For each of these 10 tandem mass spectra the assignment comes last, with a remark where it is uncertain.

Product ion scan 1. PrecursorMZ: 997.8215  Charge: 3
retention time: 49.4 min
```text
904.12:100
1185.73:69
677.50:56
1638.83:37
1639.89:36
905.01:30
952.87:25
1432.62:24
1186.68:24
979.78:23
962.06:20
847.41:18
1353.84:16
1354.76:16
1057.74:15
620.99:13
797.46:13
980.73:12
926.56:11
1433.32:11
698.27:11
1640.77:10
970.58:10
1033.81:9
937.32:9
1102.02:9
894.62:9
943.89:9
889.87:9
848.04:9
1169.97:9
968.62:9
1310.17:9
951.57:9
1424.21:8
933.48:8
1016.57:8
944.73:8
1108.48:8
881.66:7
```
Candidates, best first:
1. SHC[+57.0215]IAEVEKDAIPENLPPLTADFAED[-18.0106]K	unlikely, 15%
2. SHC[+57.0215]IAEVEKDAIPENLPPLTADFAE[-18.0106]DK	unlikely, 10%
3. SHC[+57.0215]IAEVEKDAIPENLPPLTAD[-18.0106]FAEDK	unlikely, 5%
4. SHC[+57.0215]IAEVEKDAIPENLPPLT[-18.0106]ADFAEDK	unlikely, 5%
Too few site-determining ions to place the modification firmly.
Interpreted peaks for the leading candidate: 620.99 = b11++, 677.50 = b12++, 797.46 = b7, 847.41 = b15++, 904.12 = b16++, 926.56 = b8, 952.87 = b17++, 1033.81 = y19++, 1057.74 = b19++, 1108.48 = b20++, 1185.73 = y11, 1186.68 = y11 M+1, 1310.17 = b24++, 1353.84 = b12, 1354.76 = b12 M+1, 1638.83 = y15, 1639.89 = y15 M+1

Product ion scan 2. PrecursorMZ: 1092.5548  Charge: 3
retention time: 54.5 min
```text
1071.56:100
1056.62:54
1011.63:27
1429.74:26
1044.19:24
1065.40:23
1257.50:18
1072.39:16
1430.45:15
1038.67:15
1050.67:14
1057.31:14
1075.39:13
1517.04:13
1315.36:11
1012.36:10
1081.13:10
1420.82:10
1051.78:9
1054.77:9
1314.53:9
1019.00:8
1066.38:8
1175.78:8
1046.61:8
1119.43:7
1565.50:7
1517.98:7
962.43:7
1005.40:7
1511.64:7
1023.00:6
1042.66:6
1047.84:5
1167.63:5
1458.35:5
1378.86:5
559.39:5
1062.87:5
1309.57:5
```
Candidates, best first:
1. M[+15.9949]PC[+71.0371]TEDYLSLILNRLC[+57.0215]VLHEKTPVSEK	unlikely, 35%
Interpreted peaks: 559.39 = y5, 962.43 = y16++, 1011.63 = y25+++, 1012.36 = a8, 1019.00 = y17++, 1044.19 = b26+++, 1054.77 = y9 or b17++, 1075.39 = y18++, 1167.63 = y10, 1314.53 = y22++, 1378.86 = y23++, 1429.74 = y24++

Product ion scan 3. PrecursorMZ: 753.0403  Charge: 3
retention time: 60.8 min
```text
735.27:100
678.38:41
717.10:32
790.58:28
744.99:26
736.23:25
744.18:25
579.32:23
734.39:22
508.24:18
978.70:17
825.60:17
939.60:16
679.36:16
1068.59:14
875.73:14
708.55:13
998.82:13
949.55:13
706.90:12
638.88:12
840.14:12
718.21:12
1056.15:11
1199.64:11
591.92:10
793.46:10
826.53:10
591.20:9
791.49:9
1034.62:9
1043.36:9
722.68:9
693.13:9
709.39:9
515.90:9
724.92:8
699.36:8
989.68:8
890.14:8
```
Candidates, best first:
1. ATEEQLK[+58.0055]TVMENFVAFVDK	likely, 70%
Interpreted peaks: 508.24 = y4, 579.32 = y5, 678.38 = y6, 679.36 = y6 M+1, 717.10 = b12++, 790.58 = b13++, 793.46 = y13++, 825.60 = y7, 826.53 = y7 M+1, 840.14 = b14++, 875.73 = b15++, 939.60 = y8, 978.70 = y16++, 989.68 = b17-H2O++, 998.82 = b17++, 1043.36 = y17++, 1056.15 = b18++, 1068.59 = y9, 1199.64 = y10

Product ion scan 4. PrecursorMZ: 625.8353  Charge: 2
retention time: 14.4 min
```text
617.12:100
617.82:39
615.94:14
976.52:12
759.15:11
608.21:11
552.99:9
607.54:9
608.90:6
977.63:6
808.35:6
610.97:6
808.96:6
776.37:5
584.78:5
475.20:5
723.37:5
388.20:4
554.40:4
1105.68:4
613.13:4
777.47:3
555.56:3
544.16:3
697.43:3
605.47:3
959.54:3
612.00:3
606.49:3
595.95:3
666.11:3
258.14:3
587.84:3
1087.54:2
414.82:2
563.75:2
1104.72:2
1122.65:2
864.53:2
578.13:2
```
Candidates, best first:
1. QRLRC[+47.9847]ASIQK	probable, 85%
Mods: trioxidation on C5
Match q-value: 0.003
Source protein: Albumin (ALB, P02769)
Protein's organism: Bos taurus
Interpreted peaks: 258.14 = y2-NH3, 388.20 = y3, 475.20 = y4, 552.99 = b9++ or y9-H2O++, 554.40 = b4, 617.12 = p-H2O++, 617.82 = p-NH3++, 697.43 = y6, 776.37 = b6, 959.54 = b8-NH3, 976.52 = b8, 977.63 = b8 M+1, 1087.54 = b9-NH3, 1122.65 = y9

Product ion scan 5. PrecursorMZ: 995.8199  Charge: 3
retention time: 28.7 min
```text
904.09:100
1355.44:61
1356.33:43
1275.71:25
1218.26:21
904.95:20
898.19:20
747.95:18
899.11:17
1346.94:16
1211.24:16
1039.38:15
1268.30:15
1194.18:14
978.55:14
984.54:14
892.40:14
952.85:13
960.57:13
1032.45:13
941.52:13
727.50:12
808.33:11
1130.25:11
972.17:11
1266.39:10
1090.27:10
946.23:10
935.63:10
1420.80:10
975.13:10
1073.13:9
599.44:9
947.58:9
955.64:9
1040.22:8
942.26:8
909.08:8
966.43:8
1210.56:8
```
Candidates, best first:
1. YIC[+57.0215]ENQDSISSKLKEC[+57.0215]C[+71.0371]EKPLLEK	unlikely, 35%
Interpreted peaks: 599.44 = y5, 727.50 = y6, 808.33 = b6, 904.09 = y22+++ or b22+++, 978.55 = b16++, 1032.45 = y17++, 1130.25 = b18++, 1194.18 = b19++, 1210.56 = b10 or y20++, 1355.44 = y22++

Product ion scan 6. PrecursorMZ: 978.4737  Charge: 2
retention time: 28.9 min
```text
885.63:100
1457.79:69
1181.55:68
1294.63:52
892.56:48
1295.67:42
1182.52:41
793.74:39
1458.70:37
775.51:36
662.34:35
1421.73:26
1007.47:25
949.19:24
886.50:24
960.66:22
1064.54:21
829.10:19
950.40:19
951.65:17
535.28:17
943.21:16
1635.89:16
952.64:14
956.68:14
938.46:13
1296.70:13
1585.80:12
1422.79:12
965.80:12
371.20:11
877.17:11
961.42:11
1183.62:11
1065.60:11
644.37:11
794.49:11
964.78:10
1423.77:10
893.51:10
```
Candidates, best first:
1. ADLAKYIC[+71.0371]DNQDTISSK	probable, 90%
Mods: propionamide on C8
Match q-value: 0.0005
Source protein: Albumin (ALB, P02769)
Protein's organism: Bos taurus
Interpreted peaks: 371.20 = b4, 535.28 = y5, 644.37 = b6-H2O, 662.34 = b6, 775.51 = b7, 793.74 = y13++, 829.10 = y14++, 885.63 = y15++, 892.56 = y8, 893.51 = y8 M+1, 943.21 = y16++, 1007.47 = y9, 1064.54 = b9, 1065.60 = b9 M+1, 1181.55 = y10, 1182.52 = y10 M+1, 1294.63 = y11, 1295.67 = y11 M+1, 1421.73 = b12, 1422.79 = b12 M+1, 1457.79 = y12, 1458.70 = y12 M+1, 1585.80 = y13, 1635.89 = b14

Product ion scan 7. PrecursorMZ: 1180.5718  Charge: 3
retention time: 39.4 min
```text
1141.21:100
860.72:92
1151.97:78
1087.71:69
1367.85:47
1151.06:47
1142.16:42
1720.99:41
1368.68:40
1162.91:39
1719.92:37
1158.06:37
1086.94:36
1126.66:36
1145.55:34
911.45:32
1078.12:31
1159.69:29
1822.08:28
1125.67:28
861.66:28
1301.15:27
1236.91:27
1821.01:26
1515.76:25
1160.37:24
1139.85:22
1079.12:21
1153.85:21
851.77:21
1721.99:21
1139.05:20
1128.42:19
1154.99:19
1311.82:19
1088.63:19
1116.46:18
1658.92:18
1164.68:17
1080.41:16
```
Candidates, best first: unidentified

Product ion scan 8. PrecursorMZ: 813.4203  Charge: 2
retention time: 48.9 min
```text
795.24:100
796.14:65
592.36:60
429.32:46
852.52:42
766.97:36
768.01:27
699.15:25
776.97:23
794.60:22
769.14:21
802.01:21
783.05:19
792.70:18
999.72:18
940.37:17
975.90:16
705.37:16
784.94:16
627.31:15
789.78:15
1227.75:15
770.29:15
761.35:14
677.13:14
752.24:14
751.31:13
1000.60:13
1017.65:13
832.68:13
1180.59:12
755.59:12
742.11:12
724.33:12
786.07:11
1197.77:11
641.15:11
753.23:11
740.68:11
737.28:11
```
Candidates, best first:
1. LN[+0.9840]GLNNFFIYPGQK	probable, 90%
Mods: deamidation on N2
Interpreted peaks: 429.32 = y4, 592.36 = y5, 627.31 = b6, 705.37 = y6, 852.52 = y7, 999.72 = y8, 1000.60 = y8 M+1, 1017.65 = b9-NH3, 1180.59 = b10-NH3, 1197.77 = b10, 1227.75 = y10

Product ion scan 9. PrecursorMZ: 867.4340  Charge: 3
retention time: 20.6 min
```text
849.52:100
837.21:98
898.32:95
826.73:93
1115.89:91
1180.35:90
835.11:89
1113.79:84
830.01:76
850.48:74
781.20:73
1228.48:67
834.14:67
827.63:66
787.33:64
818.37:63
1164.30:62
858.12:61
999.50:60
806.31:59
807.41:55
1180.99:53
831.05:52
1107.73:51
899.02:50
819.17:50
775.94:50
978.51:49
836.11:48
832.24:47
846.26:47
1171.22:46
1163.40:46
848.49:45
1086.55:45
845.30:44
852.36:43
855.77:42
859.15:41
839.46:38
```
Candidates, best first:
1. LKEC[+57.0215]C[+57.0215]DKPLLEKSHC[+71.0371]IAEVEK	unlikely, 35%
Interpreted peaks: 806.31 = b6, 834.14 = y14++, 898.32 = y15++, 999.50 = y8, 1086.55 = y9, 1113.79 = b18++, 1163.40 = b19++, 1180.35 = y19++

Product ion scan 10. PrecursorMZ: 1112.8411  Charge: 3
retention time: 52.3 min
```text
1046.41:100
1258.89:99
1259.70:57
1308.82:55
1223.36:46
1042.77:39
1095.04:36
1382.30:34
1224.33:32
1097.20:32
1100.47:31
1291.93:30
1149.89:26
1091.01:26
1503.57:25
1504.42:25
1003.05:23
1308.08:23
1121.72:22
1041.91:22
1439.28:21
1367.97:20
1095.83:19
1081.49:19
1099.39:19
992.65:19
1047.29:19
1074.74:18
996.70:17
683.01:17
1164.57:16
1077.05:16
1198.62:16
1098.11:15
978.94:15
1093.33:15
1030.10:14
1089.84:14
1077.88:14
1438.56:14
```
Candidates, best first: unidentified

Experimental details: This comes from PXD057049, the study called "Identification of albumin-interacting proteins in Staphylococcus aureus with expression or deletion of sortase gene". The sample under study is from Staphylococcus aureus. Sample conditions: genotype: srtA deletion; treatment: albumin bait; extract: albumin pull-down. The proteins were cleaved with trypsin. These are CID spectra acquired on LTQ Orbitrap Elite. Fragment masses are of low resolution, good to about 0.5 m/z.